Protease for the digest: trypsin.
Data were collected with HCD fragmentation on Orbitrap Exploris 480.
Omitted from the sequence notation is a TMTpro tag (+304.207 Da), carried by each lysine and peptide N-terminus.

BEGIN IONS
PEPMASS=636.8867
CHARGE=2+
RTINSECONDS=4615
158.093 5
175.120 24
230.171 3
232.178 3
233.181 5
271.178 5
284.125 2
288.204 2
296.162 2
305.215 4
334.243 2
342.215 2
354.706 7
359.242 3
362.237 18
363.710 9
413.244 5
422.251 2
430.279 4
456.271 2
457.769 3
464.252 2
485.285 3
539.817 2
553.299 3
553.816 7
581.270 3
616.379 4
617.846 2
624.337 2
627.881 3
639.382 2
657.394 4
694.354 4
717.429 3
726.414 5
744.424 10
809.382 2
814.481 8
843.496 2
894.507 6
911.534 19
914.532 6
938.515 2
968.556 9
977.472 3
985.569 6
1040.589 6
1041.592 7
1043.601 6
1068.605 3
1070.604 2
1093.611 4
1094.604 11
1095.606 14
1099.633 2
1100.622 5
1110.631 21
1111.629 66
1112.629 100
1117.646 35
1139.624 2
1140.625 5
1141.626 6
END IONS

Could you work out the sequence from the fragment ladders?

Charge 2+ and m/z 636.8867 put the neutral mass of the precursor at 1271.759 Da.

y ions: C-terminus first, starting mass water plus a proton (19.018):
y1 175.120: +156.102 = R
y2 288.204: +113.084 = L/I
y3 359.242: +71.038 = A
y4 430.279: +71.037 = A
y6 616.379: +186.100 = perhaps S + V (order unknown)
y7 717.429: +101.050 = T
y8 814.481: +97.052 = P
y9 911.534: +97.053 = P
Subtracting the last y ion from MH+: 361.23 = G with the terminal +304.21

b series, reading in from the N-terminus, initial value a proton (1.007):
b1 362.237: +361.230 = G with the terminal +304.21
b 657.394: +295.157 = a gap that this step does not resolve
b 744.424: +87.030 = S
b 843.496: +99.072 = V
b 914.532: +71.036 = A
b 985.569: +71.037 = A
Whole peptide (MH+, less water) minus the last b ion: 269.19 = perhaps L/I + R (order unknown)

The assignment is GPPTSVAALR, and calculation gives its mass as 1271.752 Da. The ladders do not distinguish L from I.

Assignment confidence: firm, 99%
Fragment annotation: 175.120 is y1 +R; 288.204 is y2 +L; 359.242 is y3 +A; 430.279 is y4 +A; 616.379 is y6 +SV; 717.429 is y7 +T; 814.481 is y8 +P; 911.534 is y9 +P; 456.271 is y9^2; 362.237 is b1 +G; 657.394 is b4 +PPT; 744.424 is b5 +S; 843.496 is b6 +V; 914.532 is b7 +A; 985.569 is b8 +A; 158.093 is y1-NH3; 271.178 is y2-NH3; 342.215 is y3-NH3; 894.507 is y9-NH3; 639.382 is b4-H2O; 726.414 is b5-H2O; 334.243 is a1; 627.881 is prec-H2O^2; 296.162 is int(PPT); 553.299 is int(PPTSVA); 305.215 is tag ion